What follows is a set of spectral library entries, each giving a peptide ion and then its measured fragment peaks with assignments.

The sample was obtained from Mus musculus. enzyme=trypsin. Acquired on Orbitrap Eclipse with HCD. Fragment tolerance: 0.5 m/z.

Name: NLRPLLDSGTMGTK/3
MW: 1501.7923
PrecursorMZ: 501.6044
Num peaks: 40
185.2 17
199.2 90
200.2 33
201.1 20
227.2 60
228.1 28
232.2 32
305.2 12 y3
332.2 14 y7-H2O 2+
341.2 18 y7 2+
384.2 13 b3
388.2 13
412.1 12 b7 2+
464.3 16 b4-NH3
476.2 24
477.3 24
484.2 14 b9 2+
492.8 16
495.7 27 p-H2O 3+
591.3 38
592.4 17
594.4 68 b5 or y6
595.5 27
616.2 13
638.6 29 y12 2+
644.8 21
662.3 56
663.3 45
681.4 27 y7
732.7 23
758.3 15
775.3 100
776.3 66
777.0 16
778.3 16
796.4 32 y8
802.5 56
822.4 14 b7
831.5 13
888.4 12
Estimated confidence: firm